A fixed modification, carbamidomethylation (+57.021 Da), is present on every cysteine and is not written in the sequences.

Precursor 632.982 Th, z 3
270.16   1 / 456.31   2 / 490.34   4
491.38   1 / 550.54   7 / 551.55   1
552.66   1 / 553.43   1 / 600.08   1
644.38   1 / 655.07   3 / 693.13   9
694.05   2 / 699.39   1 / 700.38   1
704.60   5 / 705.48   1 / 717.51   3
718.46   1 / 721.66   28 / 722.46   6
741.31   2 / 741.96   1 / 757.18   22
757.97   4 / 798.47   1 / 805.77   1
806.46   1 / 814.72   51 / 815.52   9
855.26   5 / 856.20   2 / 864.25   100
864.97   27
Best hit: AVVDAGWVGHGMQVGQTGK [0.99]
Mods: none | Observed mass: 1895.924 Da
Identified fragments:
* 490.34 = y(5)
* 717.51 = y(7) +QV
* 550.54 = y(11) 2+
* 693.13 = y(13) 2+ +WV
* 721.66 = y(14) 2+ +G
* 757.18 = y(15) 2+ +A
* 814.72 = y(16) 2+ +D
* 864.25 = y(17) 2+ +V
* 655.07 = b(13) 2+
* 704.60 = b(14) 2+ +V
* 491.38 = y(5) isotope
* 718.46 = y(7) isotope

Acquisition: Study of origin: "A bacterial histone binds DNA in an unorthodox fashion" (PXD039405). Conditions of this sample: organism: Bdellovibrio bacteriovorus; material: cells; extract: sucrose gradient top fraction (soluble cytosolic proteins); method: LTQ Orbitrap Velos, CID, 120 min stepped gradient. The digest was prepared with trypsin. Fragmentation = CID. MS2 resolution: low (0.5 m/z tolerance).